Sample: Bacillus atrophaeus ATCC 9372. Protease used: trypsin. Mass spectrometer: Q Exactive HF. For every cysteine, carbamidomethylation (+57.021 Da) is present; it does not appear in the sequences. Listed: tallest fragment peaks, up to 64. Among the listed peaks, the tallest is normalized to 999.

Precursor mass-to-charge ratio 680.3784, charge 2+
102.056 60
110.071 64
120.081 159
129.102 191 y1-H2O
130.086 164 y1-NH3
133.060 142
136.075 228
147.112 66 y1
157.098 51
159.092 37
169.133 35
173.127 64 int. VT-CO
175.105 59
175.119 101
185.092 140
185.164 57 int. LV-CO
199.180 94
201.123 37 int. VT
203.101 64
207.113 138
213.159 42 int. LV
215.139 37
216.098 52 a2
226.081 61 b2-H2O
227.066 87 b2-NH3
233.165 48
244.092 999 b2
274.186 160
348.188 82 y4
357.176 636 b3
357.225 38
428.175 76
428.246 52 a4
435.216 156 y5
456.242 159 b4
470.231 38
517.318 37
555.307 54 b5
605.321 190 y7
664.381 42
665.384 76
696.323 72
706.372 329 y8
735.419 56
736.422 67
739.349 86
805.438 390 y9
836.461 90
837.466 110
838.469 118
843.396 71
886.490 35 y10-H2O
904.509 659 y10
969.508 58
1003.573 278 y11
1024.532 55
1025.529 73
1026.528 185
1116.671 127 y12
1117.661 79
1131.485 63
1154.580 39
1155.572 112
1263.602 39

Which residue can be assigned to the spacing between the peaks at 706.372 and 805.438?
Difference 99.066, in line with valine (V) (residue mass 99.068).

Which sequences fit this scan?
#1 DQLVVVTGLSGSGK | confident, 99%